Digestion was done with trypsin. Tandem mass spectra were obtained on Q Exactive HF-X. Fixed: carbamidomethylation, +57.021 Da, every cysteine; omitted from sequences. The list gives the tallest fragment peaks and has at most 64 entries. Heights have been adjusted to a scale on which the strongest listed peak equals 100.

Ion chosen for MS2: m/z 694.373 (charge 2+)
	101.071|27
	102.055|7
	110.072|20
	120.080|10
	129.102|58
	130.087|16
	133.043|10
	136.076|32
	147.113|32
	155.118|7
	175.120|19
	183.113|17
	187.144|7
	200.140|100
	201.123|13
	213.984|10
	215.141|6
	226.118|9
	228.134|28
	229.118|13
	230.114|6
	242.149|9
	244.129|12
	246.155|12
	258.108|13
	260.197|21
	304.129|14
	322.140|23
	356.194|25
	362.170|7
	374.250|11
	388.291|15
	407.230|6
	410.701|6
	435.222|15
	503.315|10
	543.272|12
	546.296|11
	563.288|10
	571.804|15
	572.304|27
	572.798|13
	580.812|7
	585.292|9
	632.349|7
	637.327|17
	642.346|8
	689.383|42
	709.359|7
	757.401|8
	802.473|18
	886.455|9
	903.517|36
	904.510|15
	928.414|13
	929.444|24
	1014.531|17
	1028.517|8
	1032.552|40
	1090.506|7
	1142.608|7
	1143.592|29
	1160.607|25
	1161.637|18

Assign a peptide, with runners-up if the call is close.
NLQETLGEDKIK - 99%

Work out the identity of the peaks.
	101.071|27 Q immonium
	102.055|7 E immonium
	110.072|20 unknown
	120.080|10 unknown
	129.102|58 y1-H2O
	130.087|16 y1-NH3
	133.043|10 unknown
	136.076|32 unknown
	147.113|32 y1
	155.118|7 unknown
	175.120|19 unknown
	183.113|17 unknown
	187.144|7 internal TL-CO
	200.140|100 a2
	201.123|13 unknown
	213.984|10 unknown
	215.141|6 internal TL
	226.118|9 unknown
	228.134|28 b2
	229.118|13 unknown
	230.114|6 internal QE-CO
	242.149|9 internal LQ
	244.129|12 internal DK
	246.155|12 unknown
	258.108|13 internal QE
	260.197|21 y2
	304.129|14 unknown
	322.140|23 unknown
	356.194|25 b3
	362.170|7 unknown
	374.250|11 unknown
	388.291|15 y3
	407.230|6 unknown
	410.701|6 unknown
	435.222|15 unknown
	503.315|10 y4
	543.272|12 unknown
	546.296|11 unknown
	563.288|10 unknown
	571.804|15 y10-H2O(2+)
	572.304|27 y10-NH3(2+)
	572.798|13 unknown
	580.812|7 y10(2+)
	585.292|9 unknown
	632.349|7 unknown
	637.327|17 unknown
	642.346|8 unknown
	689.383|42 y6
	709.359|7 unknown
	757.401|8 unknown
	802.473|18 y7
	886.455|9 unknown
	903.517|36 y8
	904.510|15 unknown
	928.414|13 unknown
	929.444|24 unknown
	1014.531|17 y9-H2O
	1028.517|8 unknown
	1032.552|40 y9
	1090.506|7 unknown
	1142.608|7 y10-H2O
	1143.592|29 y10-NH3
	1160.607|25 y10
	1161.637|18 unknown

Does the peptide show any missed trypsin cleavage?
No cut occurred after K10, so the count is 1.

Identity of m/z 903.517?
m/z 903.517: y8, the last 8 residues (TLGEDKIK), charge 1+.